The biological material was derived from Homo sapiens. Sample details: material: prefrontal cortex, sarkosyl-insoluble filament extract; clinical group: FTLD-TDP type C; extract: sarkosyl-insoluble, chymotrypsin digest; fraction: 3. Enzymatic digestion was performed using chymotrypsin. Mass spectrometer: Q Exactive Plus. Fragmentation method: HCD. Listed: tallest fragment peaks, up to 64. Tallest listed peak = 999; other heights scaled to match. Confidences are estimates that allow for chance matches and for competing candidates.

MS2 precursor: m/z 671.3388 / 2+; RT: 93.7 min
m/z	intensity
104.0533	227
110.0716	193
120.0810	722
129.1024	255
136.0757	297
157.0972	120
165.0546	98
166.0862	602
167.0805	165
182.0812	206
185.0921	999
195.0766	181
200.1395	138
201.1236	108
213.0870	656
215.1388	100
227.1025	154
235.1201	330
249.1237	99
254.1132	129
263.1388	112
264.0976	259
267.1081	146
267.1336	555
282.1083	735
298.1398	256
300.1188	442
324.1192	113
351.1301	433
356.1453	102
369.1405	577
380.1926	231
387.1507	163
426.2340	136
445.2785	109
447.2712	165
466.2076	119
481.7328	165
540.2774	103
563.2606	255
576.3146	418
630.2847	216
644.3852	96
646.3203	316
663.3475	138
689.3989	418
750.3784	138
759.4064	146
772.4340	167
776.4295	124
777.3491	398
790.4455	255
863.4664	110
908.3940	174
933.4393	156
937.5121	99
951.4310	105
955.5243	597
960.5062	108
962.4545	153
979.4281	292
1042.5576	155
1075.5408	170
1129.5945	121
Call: DPSSPVLHELTF (prob. 0.99)
Modified residues: none
Elemental formula: C61H92N14O20
Calculated mass: 1340.6612 Da
Precursor error: +1.4 ppm
Backbone bonds with an ion: 8 of 11
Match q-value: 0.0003
Species: Homo sapiens
Identified fragments:
Imm-H	110.0716
Imm-F	120.0810
y1	166.0862
a2	185.0921
b2-H2O	195.0766
b2	213.0870
int(LT)	215.1388
y2-H2O	249.1237
int(HE)	267.1081
y2	267.1336
b3-H2O	282.1083
b3	300.1188
b4-H2O	369.1405
int(LHE)	380.1926
b4	387.1507
int(PVLH)	447.2712
b9++	481.7328
int(PVLHE)	576.3146
y5	646.3203
int(PVLHEL)	689.3989
y6	759.4064
y8-H2O	937.5121
y8	955.5243
b9	962.4545
y9	1042.5576
b10	1075.5408
y10	1129.5945